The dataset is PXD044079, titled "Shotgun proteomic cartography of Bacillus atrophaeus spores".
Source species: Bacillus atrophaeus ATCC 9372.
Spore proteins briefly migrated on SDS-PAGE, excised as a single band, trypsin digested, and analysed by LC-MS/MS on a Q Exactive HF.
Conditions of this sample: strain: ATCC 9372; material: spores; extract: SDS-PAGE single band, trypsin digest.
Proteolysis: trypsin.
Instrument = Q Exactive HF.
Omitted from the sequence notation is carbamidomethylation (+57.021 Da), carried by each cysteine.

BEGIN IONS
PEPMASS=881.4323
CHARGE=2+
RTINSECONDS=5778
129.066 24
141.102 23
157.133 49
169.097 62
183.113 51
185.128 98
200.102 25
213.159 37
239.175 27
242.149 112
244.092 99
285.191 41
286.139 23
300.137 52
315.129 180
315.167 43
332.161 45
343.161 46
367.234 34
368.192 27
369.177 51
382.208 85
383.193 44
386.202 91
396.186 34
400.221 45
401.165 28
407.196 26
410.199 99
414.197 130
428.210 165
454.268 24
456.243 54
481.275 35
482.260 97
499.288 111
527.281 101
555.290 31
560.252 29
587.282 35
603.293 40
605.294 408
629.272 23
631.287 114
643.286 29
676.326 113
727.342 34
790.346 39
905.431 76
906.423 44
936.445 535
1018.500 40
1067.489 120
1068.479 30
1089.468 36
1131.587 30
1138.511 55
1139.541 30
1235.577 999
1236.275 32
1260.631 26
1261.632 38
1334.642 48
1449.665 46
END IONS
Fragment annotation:
129.066	internal-AG
141.102	internal-PA-CO
157.133	a2
169.097	internal-PA
185.128	b2
200.102	internal-AGA
242.149	b3
244.092	internal-GAD
286.139	internal-ADV
300.137	internal-PAM
315.129	internal-AGAD
332.161	internal-PYA
343.161	internal-GADV
383.193	internal-ADVP
400.221	a5
407.196	y3
410.199	b5-H2O
428.210	b5
499.288	a6
527.281	b6
560.252	internal-PAMPY
587.282	y5-H2O
605.294	y5
631.287	internal-PAMPYA
676.326	y6
936.445	y8
1067.489	y9
1138.511	y10
1139.541	b12-H2O
1235.577	y11
1334.642	y12
1449.665	y13
Possible sequences:
  LAGADVPAMPYAPTMEK (99%)
Modifications: none | Chemical formula: C78H124N18O24S2 | Mass error: +1.3 ppm | Bond coverage: 11 of 16 | Protein: Branched-chain alpha-keto acid dehydrogenase E1 subunit (BATR1942_10325, A0ABM5LYK0) | Protein's organism: Bacillus atrophaeus | Measured neutral mass: 1760.850 Da | Order not fixed by the main ion series: L1-A2, P10-Y11, P13-T14, M15-K17